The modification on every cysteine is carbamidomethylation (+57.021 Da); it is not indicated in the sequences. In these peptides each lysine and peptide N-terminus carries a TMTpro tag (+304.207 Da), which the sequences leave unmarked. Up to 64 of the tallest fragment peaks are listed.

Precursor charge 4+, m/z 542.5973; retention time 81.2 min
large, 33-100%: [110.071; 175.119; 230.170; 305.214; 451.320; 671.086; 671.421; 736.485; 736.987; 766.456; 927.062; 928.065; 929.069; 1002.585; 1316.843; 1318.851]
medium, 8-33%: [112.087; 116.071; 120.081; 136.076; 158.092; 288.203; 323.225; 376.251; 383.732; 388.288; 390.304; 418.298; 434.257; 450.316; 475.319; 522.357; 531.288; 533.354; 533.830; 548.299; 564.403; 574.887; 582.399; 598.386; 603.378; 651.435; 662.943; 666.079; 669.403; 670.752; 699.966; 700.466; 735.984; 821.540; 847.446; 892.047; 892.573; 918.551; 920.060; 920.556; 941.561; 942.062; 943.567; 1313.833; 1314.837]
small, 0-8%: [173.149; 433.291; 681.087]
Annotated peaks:
175.119	y1+
766.456	y7+
1002.585	y9-NH3+
305.214	whole tag
475.319	b2+
603.378	b3+
376.251	b1+
158.092	y1-NH3+
112.087	imm(R-NH3)
574.887	b5++
669.403	y6+
383.732	y7++
ID: AVQLKPRPPQGLVR [0.99]
Modifications: only the fixed ones
Error: -0.4 ppm
Bonds covered: 7 of 13

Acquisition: Sample from Homo sapiens. The protein sample was treated with trypsin for digestion. Acquired on Orbitrap Exploris 480 with HCD.